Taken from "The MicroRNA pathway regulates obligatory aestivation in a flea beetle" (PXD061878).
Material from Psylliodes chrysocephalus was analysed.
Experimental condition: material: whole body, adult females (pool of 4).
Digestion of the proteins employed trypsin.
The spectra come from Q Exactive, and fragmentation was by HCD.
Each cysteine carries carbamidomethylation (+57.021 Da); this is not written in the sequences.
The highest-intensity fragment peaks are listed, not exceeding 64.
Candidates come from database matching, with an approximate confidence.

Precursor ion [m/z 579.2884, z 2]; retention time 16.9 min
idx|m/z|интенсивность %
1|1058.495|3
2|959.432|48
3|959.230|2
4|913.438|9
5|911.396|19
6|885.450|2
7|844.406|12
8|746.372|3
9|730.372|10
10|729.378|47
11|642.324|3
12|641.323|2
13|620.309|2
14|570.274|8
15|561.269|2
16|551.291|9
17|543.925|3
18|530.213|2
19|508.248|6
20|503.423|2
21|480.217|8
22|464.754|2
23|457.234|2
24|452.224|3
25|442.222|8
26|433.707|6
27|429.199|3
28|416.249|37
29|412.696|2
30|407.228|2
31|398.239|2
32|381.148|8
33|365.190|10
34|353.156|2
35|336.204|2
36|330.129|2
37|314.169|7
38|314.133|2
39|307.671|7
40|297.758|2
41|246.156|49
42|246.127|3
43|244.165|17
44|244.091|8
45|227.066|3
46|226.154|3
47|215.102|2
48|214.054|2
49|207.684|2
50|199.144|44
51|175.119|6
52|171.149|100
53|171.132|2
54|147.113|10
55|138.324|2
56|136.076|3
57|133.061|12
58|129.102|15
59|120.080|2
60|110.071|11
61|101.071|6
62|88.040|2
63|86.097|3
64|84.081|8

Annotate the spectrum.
{"y1 +K": 147.11, "y4 +PTA": 416.25, "y7 +PTD": 729.38, "y7++": 365.19, "y8 +D": 844.41, "y9 +D": 959.43, "y9++": 480.22, "y10 +V": 1058.50, "b2 +VV": 199.14, "b3 +D": 314.17, "b4 +D": 429.20, "y1-H2O": 129.10, "y4-H2O": 398.24, "b5-H2O": 508.25, "a2": 171.15, "parent-H2O++": 570.27, "int VD": 215.10, "int DPT": 314.13, "int VDD": 330.13, "immonium K-NH3": 84.08, "immonium D": 88.04}

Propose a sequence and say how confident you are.
VVDDPTDPTAK (0.99)